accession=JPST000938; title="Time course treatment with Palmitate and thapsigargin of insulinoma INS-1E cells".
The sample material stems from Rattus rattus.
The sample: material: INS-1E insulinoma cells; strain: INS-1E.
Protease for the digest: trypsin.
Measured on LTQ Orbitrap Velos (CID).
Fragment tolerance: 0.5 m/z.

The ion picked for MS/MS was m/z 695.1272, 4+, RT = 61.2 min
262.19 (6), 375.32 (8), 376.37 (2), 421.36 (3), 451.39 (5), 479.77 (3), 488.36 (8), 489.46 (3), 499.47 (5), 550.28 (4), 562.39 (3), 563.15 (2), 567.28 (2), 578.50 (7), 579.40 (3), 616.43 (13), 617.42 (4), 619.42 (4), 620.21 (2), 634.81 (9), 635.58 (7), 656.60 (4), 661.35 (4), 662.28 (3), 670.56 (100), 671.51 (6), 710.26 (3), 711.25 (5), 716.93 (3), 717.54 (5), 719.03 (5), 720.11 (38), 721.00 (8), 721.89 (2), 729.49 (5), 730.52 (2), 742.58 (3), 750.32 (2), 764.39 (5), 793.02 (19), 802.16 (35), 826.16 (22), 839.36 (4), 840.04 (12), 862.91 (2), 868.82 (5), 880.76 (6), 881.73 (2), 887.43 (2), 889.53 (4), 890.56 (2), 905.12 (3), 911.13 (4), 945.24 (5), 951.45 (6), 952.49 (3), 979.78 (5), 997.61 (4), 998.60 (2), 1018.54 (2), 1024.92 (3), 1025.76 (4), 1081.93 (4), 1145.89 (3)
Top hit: (+304.21)-SSEK(+304.21)DLAPPPEEC(+57.02)LQLISR
Estimated confidence: 0.99
Not ruled out: none close
Calculated monoisotopic mass: 2776.4891 Da; Precursor error: -3.4 ppm; Bond coverage: 9 of 18; From protein: Nuclear pore complex protein Nup88 (Nup88, O08658); Location: 550-568; Residues whose order the peaks leave open: S1-L6, P8-E11, S18-R19
Explained peaks: y2 at 262.19, y3 at 375.32, y3+i at 376.37, a2 at 451.39, y4 at 488.36, y4+i at 489.46, y5 at 616.43, y5+i at 617.42, b6(2+) at 634.81, b7(2+) at 670.56, y12(2+) at 720.11, y6 at 729.49, y6+i at 730.52, y7 at 889.53, y7+i at 890.56, b12(2+) at 945.24, y8 at 1018.54